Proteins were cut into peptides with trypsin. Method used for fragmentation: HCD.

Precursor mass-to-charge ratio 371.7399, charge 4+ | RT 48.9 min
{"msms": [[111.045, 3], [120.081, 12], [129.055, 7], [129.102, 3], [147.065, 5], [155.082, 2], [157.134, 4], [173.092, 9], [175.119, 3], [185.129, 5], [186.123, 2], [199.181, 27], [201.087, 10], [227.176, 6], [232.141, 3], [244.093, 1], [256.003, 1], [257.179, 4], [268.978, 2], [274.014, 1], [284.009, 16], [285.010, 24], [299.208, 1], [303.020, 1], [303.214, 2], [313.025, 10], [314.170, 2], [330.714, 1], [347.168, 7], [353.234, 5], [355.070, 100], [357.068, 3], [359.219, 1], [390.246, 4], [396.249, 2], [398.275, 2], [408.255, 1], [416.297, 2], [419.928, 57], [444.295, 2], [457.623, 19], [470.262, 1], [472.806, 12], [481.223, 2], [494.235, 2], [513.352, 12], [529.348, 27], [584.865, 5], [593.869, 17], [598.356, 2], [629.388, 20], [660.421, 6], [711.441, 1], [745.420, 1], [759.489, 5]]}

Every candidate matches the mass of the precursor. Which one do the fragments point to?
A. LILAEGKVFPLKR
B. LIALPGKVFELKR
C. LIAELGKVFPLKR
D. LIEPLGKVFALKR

Answer: C, LIAELGKVFPLKR.

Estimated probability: 0.99
Annotation:
- imm(F), 120.08
- internal IA-CO, 157.13
- internal AE-CO, 173.09
- y1, 175.12
- internal IA, 185.13
- internal GK, 186.12
- a2, 199.18
- internal AE, 201.09
- b2, 227.18
- y4(2+), 257.18
- internal LGK, 299.21
- y2, 303.21
- internal IAE, 314.17
- y5(2+), 330.71
- y9(3+), 353.23
- y10(3+), 396.25
- internal LGKV, 398.28
- y3, 416.30
- y11(3+), 419.93
- y7(2+), 444.30
- y12(3+), 457.62
- y8(2+), 472.81
- y4, 513.35
- y9(2+), 529.35
- y10-H2O(2+), 584.87
- y10(2+), 593.87
- y11(2+), 629.39
- y5, 660.42
- y6, 759.49